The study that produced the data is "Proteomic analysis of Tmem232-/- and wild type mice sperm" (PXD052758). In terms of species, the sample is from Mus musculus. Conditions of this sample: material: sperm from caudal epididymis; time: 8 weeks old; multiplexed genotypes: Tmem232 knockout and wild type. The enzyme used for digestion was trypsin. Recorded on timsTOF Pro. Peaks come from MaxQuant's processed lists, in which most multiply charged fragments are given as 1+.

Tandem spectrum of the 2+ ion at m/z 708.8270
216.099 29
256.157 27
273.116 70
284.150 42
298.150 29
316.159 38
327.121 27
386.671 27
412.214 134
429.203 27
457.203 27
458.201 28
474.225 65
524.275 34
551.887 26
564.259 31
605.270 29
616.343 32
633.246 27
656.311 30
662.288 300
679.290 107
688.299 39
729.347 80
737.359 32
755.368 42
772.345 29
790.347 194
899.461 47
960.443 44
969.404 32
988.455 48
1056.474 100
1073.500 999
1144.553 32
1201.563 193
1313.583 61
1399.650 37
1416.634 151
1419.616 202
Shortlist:
1) GASGSPGLQGMP(ox)GER - 98%
Elemental formula: C56H93N19O22S
Cleavages seen: 8 of 14
Protein match: Collagen alpha-1(III) chain (Col3a1, P08121)
Position in protein: 716-730
Taxon: Mus musculus
Residues the ladder does not order: G1-S3, S5-P6, G7-L8, G13-R15
Assigned peaks:
- b3+, 216.099
- b4+, 273.116
- y7-H2O++, 386.671
- b6+, 457.203
- y4+, 474.225
- y11-NH3++, 564.259
- y5+, 605.270
- y6+, 662.288
- b9-H2O+, 737.359
- b9+, 755.368
- y7-H2O+, 772.345
- y7+, 790.347
- y9+, 960.443
- b12+, 1056.474
- y11+, 1144.553
- y12+, 1201.563